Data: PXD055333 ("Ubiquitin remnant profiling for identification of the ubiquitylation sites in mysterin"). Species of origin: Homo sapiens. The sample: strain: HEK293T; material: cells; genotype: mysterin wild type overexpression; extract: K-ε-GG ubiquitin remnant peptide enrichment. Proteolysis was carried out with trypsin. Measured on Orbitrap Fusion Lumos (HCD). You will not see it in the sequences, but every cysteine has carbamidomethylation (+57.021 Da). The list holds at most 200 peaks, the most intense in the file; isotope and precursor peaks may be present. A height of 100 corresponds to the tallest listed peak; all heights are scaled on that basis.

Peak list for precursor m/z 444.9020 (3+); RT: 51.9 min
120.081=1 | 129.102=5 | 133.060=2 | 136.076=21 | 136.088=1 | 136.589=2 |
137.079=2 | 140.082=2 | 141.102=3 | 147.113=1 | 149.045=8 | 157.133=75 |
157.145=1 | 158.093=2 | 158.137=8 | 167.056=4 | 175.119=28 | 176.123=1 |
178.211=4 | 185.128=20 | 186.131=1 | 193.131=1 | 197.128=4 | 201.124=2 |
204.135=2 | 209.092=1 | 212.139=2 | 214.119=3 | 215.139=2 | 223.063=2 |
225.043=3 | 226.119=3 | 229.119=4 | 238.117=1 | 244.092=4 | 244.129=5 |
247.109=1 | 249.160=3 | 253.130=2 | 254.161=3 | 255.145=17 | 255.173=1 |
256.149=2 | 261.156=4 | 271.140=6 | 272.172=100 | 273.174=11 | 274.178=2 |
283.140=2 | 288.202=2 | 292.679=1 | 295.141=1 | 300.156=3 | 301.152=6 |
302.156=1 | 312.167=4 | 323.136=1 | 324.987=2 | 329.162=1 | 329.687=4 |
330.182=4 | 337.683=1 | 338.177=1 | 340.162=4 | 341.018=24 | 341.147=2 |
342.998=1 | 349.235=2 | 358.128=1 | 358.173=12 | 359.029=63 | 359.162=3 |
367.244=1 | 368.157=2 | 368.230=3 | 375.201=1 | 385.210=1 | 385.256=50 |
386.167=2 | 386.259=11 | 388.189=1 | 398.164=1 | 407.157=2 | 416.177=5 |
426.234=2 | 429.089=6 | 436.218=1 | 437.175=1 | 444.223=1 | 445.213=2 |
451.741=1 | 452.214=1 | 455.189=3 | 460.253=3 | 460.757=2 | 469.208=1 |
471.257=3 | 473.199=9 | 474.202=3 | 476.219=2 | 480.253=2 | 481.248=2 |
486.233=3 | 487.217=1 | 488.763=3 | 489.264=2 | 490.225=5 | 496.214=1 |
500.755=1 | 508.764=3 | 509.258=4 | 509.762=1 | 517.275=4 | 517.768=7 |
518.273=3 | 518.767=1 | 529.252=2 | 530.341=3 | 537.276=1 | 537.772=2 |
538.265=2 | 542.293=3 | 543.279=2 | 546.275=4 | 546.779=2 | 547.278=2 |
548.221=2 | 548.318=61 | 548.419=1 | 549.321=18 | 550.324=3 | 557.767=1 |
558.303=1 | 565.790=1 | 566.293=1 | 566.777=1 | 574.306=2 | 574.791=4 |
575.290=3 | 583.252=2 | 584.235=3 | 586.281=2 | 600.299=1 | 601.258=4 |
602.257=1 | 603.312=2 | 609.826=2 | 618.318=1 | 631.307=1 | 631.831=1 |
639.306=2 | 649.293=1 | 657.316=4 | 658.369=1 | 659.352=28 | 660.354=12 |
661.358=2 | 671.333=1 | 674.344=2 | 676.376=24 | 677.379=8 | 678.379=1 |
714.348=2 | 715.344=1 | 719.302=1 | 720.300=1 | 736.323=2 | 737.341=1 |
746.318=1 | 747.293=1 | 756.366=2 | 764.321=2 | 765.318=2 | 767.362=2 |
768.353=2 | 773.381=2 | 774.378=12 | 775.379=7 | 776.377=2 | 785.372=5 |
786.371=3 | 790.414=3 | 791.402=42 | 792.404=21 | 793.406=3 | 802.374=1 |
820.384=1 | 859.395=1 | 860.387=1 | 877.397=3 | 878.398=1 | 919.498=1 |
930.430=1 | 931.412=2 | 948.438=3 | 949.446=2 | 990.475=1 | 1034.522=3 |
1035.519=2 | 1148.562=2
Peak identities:
Imm-Y	136.076
y2(2+)	136.589
Imm-Y isotope	137.079
a2	157.133
y1-NH3	158.093
a2 isotope	158.137
y1	175.119
y1 isotope	176.123
b2	185.128
b2 isotope	186.131
y3(2+)	193.131
internal LD-CO	201.124
internal LD	229.119
internal DQ	244.092
y2-H2O	254.161
y2-NH3	255.145
y2-NH3 isotope	256.149
y2	272.172
y2 isotope	273.174
y2 2nd isotope	274.178
b3	300.156
b5(2+)	329.162
y5-NH3(2+)	330.182
internal DK(gg)	358.173
y3-H2O	367.244
y3-NH3	368.230
y3	385.256
y3 isotope	386.259
internal DQY	407.157
internal LDK(gg)	471.257
internal DK(gg)D	473.199
internal DK(gg)D isotope	474.202
internal K(gg)DQ	486.233
y7-NH3(2+)	508.764
y7(2+)	517.275
b4	542.293
y4	548.318
y4 isotope	549.321
y4 2nd isotope	550.324
y8-H2O(2+)	565.790
y8-H2O(2+) isotope	566.293
y8(2+)	574.791
y8(2+) isotope	575.290
internal LDK(gg)D	586.281
internal DK(gg)DQ	601.258
internal DK(gg)DQ isotope	602.257
b5-H2O	639.306
internal K(gg)DQY	649.293
b5	657.316
y5-NH3	659.352
y5-NH3 isotope	660.354
y5-NH3 2nd isotope	661.358
y5	676.376
y5 isotope	677.379
y5 2nd isotope	678.379
b6-H2O	767.362
b6-NH3	768.353
y6-NH3	774.378
y6-NH3 isotope	775.379
y6-NH3 2nd isotope	776.377
b6	785.372
b6 isotope	786.371
y6	791.402
y6 isotope	792.404
y6 2nd isotope	793.406
b7-H2O	930.430
b7-NH3	931.412
b7	948.438
b7 isotope	949.446
y8	1148.562
Suggested sequence: ALDK(gg)DQYLPR [99%]
Chemical formula: C58H93N17O19
Error: +0.6 ppm
Explained intensity: 66%
From protein: E3 ubiquitin-protein ligase RNF213 (RNF213, Q63HN8)
Position in protein: 1498-1507
Species: Homo sapiens